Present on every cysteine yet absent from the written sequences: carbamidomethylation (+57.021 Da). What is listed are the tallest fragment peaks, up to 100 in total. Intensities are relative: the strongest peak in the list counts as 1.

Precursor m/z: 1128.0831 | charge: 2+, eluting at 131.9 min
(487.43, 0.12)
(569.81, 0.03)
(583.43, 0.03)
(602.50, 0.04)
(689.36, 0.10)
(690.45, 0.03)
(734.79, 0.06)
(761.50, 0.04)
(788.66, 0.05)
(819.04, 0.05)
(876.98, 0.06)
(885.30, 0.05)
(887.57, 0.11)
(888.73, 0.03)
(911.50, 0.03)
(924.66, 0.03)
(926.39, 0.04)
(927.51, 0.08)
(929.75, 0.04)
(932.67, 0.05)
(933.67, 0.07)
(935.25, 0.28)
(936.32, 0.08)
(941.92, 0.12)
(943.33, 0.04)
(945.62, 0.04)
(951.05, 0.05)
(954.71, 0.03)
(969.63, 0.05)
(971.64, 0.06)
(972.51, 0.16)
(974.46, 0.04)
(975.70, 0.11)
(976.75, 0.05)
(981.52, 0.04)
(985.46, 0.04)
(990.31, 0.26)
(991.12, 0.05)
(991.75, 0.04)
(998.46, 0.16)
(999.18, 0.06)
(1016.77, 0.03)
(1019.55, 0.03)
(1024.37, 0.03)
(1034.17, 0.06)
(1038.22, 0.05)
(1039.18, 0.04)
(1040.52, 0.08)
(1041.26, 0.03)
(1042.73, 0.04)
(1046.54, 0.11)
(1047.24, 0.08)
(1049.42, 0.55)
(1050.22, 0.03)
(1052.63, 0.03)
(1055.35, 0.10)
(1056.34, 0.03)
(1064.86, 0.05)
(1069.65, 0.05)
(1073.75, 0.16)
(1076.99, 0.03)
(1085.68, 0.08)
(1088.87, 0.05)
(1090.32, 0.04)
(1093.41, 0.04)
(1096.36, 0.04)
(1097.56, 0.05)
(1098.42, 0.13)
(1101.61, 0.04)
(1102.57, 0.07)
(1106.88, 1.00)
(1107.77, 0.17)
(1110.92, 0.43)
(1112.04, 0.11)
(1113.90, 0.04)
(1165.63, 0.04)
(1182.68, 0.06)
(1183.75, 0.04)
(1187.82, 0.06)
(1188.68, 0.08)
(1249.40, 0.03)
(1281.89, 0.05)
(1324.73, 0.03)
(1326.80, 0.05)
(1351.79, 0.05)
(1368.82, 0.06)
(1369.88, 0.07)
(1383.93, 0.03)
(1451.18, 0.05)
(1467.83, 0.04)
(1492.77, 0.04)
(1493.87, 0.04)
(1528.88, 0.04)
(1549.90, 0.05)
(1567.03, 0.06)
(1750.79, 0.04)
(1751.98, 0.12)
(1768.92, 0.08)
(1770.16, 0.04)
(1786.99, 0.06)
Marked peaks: y4 = 487.43, y5 +D = 602.50, y6 +S = 689.36, y7 +V = 788.66, y8 +V = 887.57, y9 +W = 1073.75, y16^2 = 935.25, y18^2 +LD = 1049.42, b9 = 1069.65, b10 +L = 1182.68, b11 +W = 1368.82, b12 +V = 1467.83, b15 +VSD = 1768.92, b16^2 +N = 941.92, b17^2 +L = 998.46, b18^2 +L = 1055.35, b10-NH3 = 1165.63, b13-NH3 = 1549.90, b15-NH3 = 1751.98, y6 isotope = 690.45, y8 isotope = 888.73, b10 isotope = 1183.75
Call: [Carbamyl]-DLDRANGFHLWVVSDNLLK
Confidence: 0.70
Other candidates: something else - 0.30

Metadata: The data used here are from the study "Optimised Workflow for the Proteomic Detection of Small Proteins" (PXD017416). Sample organism: Bacillus subtilis subsp. subtilis str. 168. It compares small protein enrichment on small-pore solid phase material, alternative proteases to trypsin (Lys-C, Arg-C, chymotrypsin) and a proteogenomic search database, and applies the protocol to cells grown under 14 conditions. Digest: trypsin. Frag. method: CID. Expect fragment mass errors of up to 0.5 m/z.